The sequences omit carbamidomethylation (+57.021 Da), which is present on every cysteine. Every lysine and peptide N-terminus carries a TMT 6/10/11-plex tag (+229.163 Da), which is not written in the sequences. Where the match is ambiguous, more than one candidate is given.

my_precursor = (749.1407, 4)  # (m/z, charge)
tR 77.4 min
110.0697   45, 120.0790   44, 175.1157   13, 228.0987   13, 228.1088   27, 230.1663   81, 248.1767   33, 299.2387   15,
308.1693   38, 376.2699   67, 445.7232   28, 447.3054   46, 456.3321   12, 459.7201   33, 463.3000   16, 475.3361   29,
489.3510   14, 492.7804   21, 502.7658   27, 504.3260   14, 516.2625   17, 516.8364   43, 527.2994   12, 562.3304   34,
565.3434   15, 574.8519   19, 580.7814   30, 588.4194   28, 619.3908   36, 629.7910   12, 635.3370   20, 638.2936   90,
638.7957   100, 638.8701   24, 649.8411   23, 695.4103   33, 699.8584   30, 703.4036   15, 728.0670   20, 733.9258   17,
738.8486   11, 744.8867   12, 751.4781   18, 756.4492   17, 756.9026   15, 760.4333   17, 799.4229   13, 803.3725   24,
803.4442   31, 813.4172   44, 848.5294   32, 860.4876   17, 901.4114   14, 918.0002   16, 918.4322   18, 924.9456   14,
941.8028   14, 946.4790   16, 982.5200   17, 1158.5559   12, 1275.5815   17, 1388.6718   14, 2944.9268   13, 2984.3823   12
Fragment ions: b9^2+i = 638.7957 | b9^2 = 638.2936 | whole tag = 230.1663 | y1 = 376.2699 | y2 = 447.3054 | y5^2 = 516.8364 | b3^2 = 308.1693 | y3 = 562.3304 | b6^2 = 459.7201 | y8^2 = 695.4103 | y10^2 = 803.4442 | b8^2 = 580.7814 | y7^2 = 638.8701 | b6 = 918.4322 | b7^2 = 516.2625 | b9 = 1275.5815 | y6-H2O^2 = 565.3434 | b10 = 1388.6718 | b6-NH3 = 901.4114 | p-NH3^4 = 744.8867
Peptide call: RNDSSELEDLSELEDLKDAK (confidence 99%)
Mods: only the fixed ones | Elemental formula: C118[13C]12H216N29[15N]3O47 | Calculated monoisotopic mass: 2992.5809 Da | Precursor error: -15.8 ppm | Bonds covered: 12 of 19 | Protein: SWI/SNF-related matrix-associated actin-dependent regulator of chromatin subfamily A containing DEAD/H box 1 (Smarcad1, Q04692) | Measured neutral mass: 2992.534 Da | Residues whose order the peaks leave open: R1-D3, S4-E6, S11-E12, E14-D15, L16-K17

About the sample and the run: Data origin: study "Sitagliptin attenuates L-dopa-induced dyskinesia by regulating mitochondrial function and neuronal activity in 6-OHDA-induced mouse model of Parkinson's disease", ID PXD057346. Source organism: Mus musculus. Recorded for this sample: run type: fraction series; material: striatum; mixed conditions: vehicle + L-dopa and sitagliptin + L-dopa; fraction: fraction 03. Cleaved with trypsin. Setup: Orbitrap Exploris 240, HCD.